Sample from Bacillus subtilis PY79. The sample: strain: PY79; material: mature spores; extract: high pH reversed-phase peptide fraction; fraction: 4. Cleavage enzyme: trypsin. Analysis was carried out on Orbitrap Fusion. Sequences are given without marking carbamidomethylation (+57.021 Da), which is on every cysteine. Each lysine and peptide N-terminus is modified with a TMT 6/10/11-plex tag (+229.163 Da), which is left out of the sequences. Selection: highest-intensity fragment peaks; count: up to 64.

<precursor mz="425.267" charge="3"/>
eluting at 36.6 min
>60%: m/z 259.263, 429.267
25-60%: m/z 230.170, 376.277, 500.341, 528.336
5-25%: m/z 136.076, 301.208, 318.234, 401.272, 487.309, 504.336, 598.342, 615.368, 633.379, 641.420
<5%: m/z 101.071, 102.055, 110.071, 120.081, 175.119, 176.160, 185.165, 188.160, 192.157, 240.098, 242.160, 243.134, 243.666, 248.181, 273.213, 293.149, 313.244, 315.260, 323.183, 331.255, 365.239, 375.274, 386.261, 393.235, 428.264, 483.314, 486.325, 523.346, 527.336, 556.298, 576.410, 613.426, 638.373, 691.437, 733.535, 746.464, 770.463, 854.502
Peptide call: AQVLEQK
Assignment confidence: 99%
Formula: C51[13C]8H102N12[15N]2O16
Calculated mass: 1272.7807 Da
Matched intensity: 73%
Cleavages seen: 6 of 6
Species: Bacillus subtilis
Precursor neutral mass: 1272.779 Da
Stretches of unproven order: none
Ion assignments: 429.267 b2 | 528.336 b3 | 376.277 y1 | 500.341 a3 | 230.170 cleaved tag | 504.336 y2 | 301.208 b1 | 633.379 y3 | 487.309 y2-NH3 | 401.272 a2 | 615.368 y3-H2O | 641.420 b4 | 102.055 Imm-E | 273.213 a1 | 486.325 y2-H2O | 746.464 y4 | 613.426 a4 | 770.463 b5 | 101.071 Imm-Q | 243.134 internal LE